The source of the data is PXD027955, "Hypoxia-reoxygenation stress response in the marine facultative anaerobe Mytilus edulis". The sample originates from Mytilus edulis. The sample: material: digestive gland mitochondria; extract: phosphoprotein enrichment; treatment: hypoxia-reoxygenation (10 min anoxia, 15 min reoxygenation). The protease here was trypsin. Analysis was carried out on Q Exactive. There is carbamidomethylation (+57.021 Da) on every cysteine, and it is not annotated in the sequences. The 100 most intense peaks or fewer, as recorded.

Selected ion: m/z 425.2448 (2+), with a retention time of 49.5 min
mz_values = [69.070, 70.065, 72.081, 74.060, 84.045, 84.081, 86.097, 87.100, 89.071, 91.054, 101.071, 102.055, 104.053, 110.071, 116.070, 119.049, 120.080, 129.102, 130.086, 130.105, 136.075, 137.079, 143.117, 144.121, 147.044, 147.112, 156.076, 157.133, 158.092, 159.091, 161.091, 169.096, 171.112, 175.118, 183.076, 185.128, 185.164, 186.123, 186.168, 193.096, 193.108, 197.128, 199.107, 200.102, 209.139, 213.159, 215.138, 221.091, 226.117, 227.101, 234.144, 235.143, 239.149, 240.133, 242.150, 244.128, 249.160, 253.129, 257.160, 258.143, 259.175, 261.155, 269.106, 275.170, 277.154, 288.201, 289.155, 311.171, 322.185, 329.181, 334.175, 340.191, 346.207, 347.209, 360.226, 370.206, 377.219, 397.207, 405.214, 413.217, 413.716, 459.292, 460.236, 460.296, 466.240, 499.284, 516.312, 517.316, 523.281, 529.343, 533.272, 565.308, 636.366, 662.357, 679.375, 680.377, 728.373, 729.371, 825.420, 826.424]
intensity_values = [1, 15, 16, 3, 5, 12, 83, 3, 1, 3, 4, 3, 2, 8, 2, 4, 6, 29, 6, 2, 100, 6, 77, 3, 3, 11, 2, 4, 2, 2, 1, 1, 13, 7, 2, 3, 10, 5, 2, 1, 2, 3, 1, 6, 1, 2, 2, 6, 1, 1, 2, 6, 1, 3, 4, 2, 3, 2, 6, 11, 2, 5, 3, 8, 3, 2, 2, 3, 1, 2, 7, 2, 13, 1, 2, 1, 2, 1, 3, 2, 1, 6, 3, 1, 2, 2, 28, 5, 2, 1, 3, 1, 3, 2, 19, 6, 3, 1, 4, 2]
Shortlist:
- GLYGLAQK (prob. 0.99)
Formula: C39H64N10O11; Precursor error: -0.7 ppm; Bond coverage: 6 of 7; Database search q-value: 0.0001; Protein: Uncharacterized protein (MEDL_57681, A0A8S3UHQ3); Position in protein: 130-137; Protein's organism: Mytilus edulis
Ions assigned:
136.08  imm Y
86.10  imm L/I
143.12  a2
129.10  y1-H2O
516.31  y5
679.38  y6
171.11  b2
346.21  y3
84.08  imm K-NH3
258.14  y2-NH3
147.11  y1
275.17  y2
334.18  b3
200.10  internal-AQ
257.16  y2-H2O
221.09  internal-YG
459.29  y4
130.09  y1-NH3
137.08  imm Y iso1
680.38  y6 iso1
517.32  y5 iso1
84.05  imm Q-NH3
242.15  internal-GLA
101.07  imm Q
157.13  internal-LA-CO
144.12  a2 iso1
249.16  internal-LY-CO
405.21  internal-YGLA
87.10  imm L/I iso1
185.13  internal-LA
277.15  internal-LY
340.19  y6^2
130.11  y1-H2O iso1
329.18  y3-NH3
499.28  y5-NH3
347.21  y3 iso1
370.21  internal-GLAQ
193.10  internal-YG-CO
460.30  y4 iso1